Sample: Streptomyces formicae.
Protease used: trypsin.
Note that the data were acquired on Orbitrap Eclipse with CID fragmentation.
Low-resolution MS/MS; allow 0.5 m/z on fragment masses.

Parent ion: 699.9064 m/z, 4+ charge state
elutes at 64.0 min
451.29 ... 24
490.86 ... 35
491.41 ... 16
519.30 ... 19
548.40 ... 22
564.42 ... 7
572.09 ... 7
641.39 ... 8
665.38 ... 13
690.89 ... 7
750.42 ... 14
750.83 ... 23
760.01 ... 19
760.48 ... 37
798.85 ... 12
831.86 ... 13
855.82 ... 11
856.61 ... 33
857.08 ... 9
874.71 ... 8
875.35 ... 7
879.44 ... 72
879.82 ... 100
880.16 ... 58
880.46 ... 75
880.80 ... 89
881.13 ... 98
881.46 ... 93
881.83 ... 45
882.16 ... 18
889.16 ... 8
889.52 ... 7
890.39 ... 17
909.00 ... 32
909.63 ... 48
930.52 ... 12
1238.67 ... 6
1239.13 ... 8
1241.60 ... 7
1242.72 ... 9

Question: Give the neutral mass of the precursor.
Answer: Mass (neutral) 2795.596 Da, computed as (m/z − 1.00728) × 4.

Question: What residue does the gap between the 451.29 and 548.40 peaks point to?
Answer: Here the gap is 97.11, a match for proline (P) with its residue mass of 97.05.

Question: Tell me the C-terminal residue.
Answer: Lysine [K].

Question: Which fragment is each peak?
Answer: [(451.29, "y1"), (548.40, "y2"), (490.86, "y3++"), (641.39, "y6++"), (760.48, "y12+++"), (798.85, "y13+++"), (519.30, "b2"), (909.00, "b11++"), (750.83, "b12+++"), (930.52, "y8-NH3++ or y8-H2O++")]

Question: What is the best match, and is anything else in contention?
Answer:
- (tmtpro)-VDAWSGYK(tmtpro)GEDK(tmtpro)PK(tmtpro) - 0.99

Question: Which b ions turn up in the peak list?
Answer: b2, b11 and b12.

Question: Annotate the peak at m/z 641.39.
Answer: m/z 641.39 corresponds to y6++, i.e. the last 6 residues (GEDKPK), charge 2+.

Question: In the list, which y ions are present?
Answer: y1, y2, y3, y6, y12 and y13.

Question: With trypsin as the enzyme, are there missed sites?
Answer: It contains 1, located after K8.